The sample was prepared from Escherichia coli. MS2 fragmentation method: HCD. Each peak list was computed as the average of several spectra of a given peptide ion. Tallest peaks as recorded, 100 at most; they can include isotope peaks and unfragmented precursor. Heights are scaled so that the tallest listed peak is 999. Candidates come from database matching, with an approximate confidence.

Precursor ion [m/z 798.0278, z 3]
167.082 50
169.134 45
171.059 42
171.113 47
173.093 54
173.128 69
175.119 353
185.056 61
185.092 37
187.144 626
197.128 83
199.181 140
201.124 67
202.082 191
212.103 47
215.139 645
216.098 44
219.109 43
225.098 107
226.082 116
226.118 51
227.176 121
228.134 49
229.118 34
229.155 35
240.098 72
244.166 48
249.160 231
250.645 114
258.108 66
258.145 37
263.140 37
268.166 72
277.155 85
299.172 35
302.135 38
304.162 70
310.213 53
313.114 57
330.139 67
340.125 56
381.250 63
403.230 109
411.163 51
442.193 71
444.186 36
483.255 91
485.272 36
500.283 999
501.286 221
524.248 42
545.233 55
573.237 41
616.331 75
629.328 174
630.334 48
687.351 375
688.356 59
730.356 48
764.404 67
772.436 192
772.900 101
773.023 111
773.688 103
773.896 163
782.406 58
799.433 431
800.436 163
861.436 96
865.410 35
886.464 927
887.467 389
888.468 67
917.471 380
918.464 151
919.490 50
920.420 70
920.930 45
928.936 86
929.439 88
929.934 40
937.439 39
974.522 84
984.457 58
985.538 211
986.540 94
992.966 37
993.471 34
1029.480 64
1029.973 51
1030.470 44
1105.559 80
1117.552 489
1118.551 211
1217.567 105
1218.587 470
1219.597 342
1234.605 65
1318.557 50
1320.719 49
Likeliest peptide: SNQNTC(cam)INQM(ox)PCVSLGEPVER
How sure: very high
Close rivals: none
Mods: carbamidomethylation on C6 and oxidation on M10
Elemental formula: C95H158N30O36S3
Monoisotopic mass: 2391.0617 Da
Protein: DNA-directed RNA polymerase subunit beta (rpoB, P0A8V2)
Location: 759-779
Species: Escherichia coli
Residues whose order the peaks leave open: S1-N2, C6-C12, S14-G16
Fragment matches:
| m/z | ion |
|---|---|
| 175.119 | y1 +R |
| 304.162 | y2 +E |
| 403.230 | y3 +V |
| 500.283 | y4 +P |
| 250.645 | y4²⁺ |
| 629.328 | y5 +E |
| 886.464 | y8 +SLG |
| 985.538 | y9 +V |
| 202.082 | b2 +SN |
| 330.139 | b3 +Q |
| 444.186 | b4 +N |
| 545.233 | b5 +T |
| 483.255 | y4-NH3 |
| 782.406 | y7-NH3 |
| 185.056 | b2-NH3 |
| 313.114 | b3-NH3 |
| 258.145 | SLG internal |
| 501.286 | y4 M+1 |
| 630.334 | y5 M+1 |
| 887.467 | y8 M+1 |
| 888.468 | y8 M+2 |
| 986.540 | y9 M+1 |